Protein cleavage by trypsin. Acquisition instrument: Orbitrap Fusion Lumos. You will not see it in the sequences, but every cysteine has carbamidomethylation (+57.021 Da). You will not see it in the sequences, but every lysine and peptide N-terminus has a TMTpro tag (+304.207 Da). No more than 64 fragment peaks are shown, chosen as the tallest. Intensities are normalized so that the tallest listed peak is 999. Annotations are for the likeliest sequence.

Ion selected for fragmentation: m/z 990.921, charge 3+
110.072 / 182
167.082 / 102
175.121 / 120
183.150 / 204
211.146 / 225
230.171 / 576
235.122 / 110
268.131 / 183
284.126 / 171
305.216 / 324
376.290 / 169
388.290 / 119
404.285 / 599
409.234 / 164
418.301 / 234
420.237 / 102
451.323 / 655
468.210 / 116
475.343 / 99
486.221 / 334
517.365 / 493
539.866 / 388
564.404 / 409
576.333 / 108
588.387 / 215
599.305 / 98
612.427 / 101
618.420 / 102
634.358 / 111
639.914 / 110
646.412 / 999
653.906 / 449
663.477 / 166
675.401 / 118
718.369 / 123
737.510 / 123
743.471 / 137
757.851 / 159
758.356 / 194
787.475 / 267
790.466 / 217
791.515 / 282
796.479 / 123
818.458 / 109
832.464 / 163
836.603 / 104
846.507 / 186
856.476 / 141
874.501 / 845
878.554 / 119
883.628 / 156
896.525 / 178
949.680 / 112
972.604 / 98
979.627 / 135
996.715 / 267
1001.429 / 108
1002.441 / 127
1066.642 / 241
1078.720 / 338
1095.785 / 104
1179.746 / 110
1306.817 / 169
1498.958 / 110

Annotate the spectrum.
[(451.323, "y1 +K"), (564.404, "y2 +L"), (663.477, "y3 +V"), (878.554, "y6 +SGA"), (979.627, "y7 +T"), (1066.642, "y8 +S"), (1179.746, "y9 +I"), (737.510, "b1 +K"), (836.603, "b2 +V"), (949.680, "b3 +L"), (475.343, "b3++"), (1078.720, "b4 +E"), (539.866, "b4++"), (588.387, "b5++ +P"), (1306.817, "b6 +M"), (653.906, "b6++"), (796.479, "b9++ +PST"), (896.525, "b11++ +AE"), (787.475, "b9-H2O++"), (486.221, "internal PSTAE"), (599.305, "internal PSTAEI"), (305.216, "whole tag")]

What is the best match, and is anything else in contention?
KVLEPMPSTAEISTSGAVLK (99%)

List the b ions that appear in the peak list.
b1, b2, b3, b4, b5, b6, b9 and b11.

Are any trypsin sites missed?
The enzyme failed to cut after K1, giving a count of 1.